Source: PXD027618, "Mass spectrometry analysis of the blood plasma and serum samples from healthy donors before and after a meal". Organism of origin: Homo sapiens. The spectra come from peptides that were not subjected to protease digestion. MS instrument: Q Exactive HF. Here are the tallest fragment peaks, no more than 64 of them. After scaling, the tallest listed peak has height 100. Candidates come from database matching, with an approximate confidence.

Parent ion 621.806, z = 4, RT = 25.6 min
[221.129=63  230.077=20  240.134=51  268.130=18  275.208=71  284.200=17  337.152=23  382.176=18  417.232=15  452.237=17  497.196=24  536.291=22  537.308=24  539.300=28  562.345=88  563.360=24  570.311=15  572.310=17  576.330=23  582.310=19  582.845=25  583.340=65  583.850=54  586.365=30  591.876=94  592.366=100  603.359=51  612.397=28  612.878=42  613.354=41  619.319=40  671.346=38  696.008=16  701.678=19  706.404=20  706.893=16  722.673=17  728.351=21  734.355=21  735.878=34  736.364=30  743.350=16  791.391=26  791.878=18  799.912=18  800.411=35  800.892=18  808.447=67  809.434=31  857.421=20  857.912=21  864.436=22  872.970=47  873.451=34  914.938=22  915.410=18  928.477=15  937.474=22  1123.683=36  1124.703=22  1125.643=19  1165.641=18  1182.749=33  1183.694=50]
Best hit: (pyro)-QGVNDNEEGFFSARGHRPLDKK [90%]
Formula: C107H162N34O35
Calculated mass: 2483.1942 Da
Intensity explained: 25%
Backbone bonds with an ion: 8 of 21
Source protein: Fibrinogen beta chain (FGB, P02675)
Organism: Homo sapiens
Precursor neutral mass: 2483.195 Da
Order not shown by the fragments: Q1-V3, G9-F10, F11-D20
Peaks accounted for: 240.13: a3 | 268.13: b3 | 275.21: y2 | 382.18: b4 | 497.20: b5 | 539.30: y14+++ | 582.31: y15+++ | 583.34: y5-NH3 | 701.68: y18+++ | 706.40: y12++ | 808.45: y14++ | 864.44: y15-NH3++ | 872.97: y15++ | 928.48: y16-H2O++ | 937.47: y16++